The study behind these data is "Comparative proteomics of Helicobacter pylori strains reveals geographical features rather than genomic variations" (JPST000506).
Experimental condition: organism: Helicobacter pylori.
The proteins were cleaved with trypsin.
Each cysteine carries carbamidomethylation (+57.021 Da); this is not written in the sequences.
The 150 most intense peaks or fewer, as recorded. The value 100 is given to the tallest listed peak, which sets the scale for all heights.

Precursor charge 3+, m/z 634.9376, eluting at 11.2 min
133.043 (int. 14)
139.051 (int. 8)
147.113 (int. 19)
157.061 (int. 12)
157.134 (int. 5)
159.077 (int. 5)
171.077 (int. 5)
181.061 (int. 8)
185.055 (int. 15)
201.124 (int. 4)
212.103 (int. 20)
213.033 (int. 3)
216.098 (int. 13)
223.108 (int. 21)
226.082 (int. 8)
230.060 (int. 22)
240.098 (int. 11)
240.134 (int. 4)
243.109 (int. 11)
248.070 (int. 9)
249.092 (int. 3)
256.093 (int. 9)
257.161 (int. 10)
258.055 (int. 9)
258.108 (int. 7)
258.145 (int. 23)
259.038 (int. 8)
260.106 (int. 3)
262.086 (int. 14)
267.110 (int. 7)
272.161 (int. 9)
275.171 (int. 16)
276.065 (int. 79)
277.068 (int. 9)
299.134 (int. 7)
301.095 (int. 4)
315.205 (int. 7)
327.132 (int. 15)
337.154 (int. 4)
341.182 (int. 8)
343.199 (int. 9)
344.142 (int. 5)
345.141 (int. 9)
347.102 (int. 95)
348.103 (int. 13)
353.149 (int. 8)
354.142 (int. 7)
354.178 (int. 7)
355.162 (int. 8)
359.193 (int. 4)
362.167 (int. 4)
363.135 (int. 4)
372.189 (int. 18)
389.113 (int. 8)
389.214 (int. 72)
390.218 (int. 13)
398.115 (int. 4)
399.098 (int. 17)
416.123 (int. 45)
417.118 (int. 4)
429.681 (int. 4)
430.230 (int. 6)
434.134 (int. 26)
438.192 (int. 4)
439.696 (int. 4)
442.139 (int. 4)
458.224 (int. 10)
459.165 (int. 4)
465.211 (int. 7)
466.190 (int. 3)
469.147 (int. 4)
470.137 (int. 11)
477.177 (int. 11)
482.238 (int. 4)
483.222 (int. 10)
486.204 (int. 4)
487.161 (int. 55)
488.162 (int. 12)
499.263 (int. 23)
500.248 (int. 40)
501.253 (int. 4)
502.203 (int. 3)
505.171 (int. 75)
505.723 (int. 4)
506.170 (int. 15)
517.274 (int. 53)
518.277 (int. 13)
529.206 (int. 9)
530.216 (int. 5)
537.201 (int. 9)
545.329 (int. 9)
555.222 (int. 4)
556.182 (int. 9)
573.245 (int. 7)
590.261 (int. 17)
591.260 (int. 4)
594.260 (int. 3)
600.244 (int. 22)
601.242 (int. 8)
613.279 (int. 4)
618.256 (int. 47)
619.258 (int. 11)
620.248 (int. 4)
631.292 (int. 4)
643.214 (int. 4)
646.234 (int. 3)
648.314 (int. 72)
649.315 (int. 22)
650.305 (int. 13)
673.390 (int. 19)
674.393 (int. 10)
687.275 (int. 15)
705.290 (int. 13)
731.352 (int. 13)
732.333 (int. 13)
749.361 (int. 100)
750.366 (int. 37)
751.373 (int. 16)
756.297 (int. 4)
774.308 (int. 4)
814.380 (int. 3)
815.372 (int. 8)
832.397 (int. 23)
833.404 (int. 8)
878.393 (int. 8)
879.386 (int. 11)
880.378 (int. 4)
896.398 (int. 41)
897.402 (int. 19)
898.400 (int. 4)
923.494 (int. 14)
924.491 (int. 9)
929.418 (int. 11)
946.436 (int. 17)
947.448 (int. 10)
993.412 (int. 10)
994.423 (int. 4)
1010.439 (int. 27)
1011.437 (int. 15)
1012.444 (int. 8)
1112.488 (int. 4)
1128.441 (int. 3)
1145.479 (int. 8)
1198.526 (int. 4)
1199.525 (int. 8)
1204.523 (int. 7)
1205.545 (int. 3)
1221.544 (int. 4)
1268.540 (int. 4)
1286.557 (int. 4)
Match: CDASAISSTNM(+15.99)TMQNQK
Est. probability: 0.99
Lower-ranked matches: none found
Chemical formula: C72H123N23O31S3
Calculated mass: 1901.7917 Da
Precursor error: -0.4 ppm
Explained intensity: 71%
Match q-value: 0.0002
Precursor neutral mass: 1901.791 Da
Annotation: a1 133.043, y1 147.113, int(AS) 159.077, int(IS) 201.124, int(TN) 216.098, int(QN) 243.109, a2 248.070, int(M(+15.99)T) 249.092, y2-H2O 257.161, b2-H2O 258.055, y2-NH3 258.145, int(MQ) 260.106, int(NM(+15.99)) 262.086, int(SAI) 272.161, y2 275.171, b2 276.065, b2 13C 277.068, int(ASAI) 343.199, int(DASA) 345.141, b3 347.102, b3 13C 348.103, int(SAIS) 359.193, int(TNM(+15.99)) 363.135, y3-NH3 372.189, y3 389.214, y3 13C 390.218, b4-H2O 416.123, b4 434.134, y7-H2O^2 439.696, a5 477.177, b5-H2O 487.161, b5-H2O 13C 488.162, y4-H2O 499.263, y4-NH3 500.248, y4-NH3 13C 501.253, b5 505.171, y8^2 505.723, b5 13C 506.170, y4 517.274, y4 13C 518.277, a6 590.261, a6 13C 591.260, b6-H2O 600.244, b6-H2O 13C 601.242, b6 618.256, b6 13C 619.258, y5-NH3 631.292, y5 648.314, y5 13C 649.315, b7-H2O 687.275, b7 705.290, y6-H2O 731.352, y6-NH3 732.333, y6 749.361, y6 13C 750.366, y6 13C2 751.373, b8-H2O 774.308, y15^2 814.380, y7-CH4SO 832.397, y7-CH4SO 13C 833.404, y7-H2O 878.393, y7 896.398, y7 13C 897.402, y7 13C2 898.400, y8-CH4SO 946.436, y8-NH3 993.412, y8-NH3 13C 994.423, y8 1010.439, y8 13C 1011.437, y8 13C2 1012.444, y10 1198.526